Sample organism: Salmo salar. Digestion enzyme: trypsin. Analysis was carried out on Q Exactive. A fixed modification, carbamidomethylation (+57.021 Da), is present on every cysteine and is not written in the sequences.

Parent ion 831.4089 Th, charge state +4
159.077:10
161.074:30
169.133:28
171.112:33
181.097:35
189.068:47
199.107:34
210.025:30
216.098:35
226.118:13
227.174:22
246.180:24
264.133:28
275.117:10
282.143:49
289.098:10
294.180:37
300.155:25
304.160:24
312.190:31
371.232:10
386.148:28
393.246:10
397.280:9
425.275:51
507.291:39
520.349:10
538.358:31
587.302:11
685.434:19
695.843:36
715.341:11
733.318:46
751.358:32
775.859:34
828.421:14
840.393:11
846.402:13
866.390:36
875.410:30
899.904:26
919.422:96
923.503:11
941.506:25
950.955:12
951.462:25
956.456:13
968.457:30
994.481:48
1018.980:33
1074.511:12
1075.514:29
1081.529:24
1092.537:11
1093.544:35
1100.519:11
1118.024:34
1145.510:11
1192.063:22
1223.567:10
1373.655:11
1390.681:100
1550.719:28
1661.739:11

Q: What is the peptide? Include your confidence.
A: GMSQPTILLFPTTVSAQCPAEVKDEDNFVK (prob. 99%)

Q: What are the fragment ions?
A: 159.077 int(SA) | 161.074 a2 | 171.112 int(PT-CO) | 181.097 int(PT-H2O) | 189.068 b2 | 199.107 int(PT) | 216.098 int(SQ) | 226.118 int(QP) | 227.174 int(IL) | 246.180 y2 | 282.143 int(PTT-H2O) | 289.098 int(QC) | 294.180 int(PTI-H2O) | 300.155 int(PTT) | 312.190 int(PTI) | 386.148 b4-H2O | 393.246 y3 | 425.275 int(PTIL) | 507.291 y4 | 538.358 int(PTILL) | 695.843 y12 2+ | 715.341 b7 | 751.358 y6 | 775.859 y13 2+ | 828.421 b8 | 866.390 y7 | 875.410 y15 2+ | 923.503 b9-H2O | 941.506 b9 | 968.457 y17 2+ | 994.481 y8 | 1018.980 y18 2+ | 1093.544 y9 | 1118.024 y20 2+ | 1373.655 y12-NH3 | 1390.681 y12 | 1550.719 y13 | 1661.739 y14-NH3

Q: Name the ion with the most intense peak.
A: m/z: 1390.681 | Ion: y12 | Description: the last 12 residues (PAEVKDEDNFVK), charge 1+

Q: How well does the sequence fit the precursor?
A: Calculated m/z: 831.4138; error: -5.9 ppm.

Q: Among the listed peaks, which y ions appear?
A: y2, y3, y4, y6, y7, y8, y9, y12, y13, y15, y17, y18 and y20.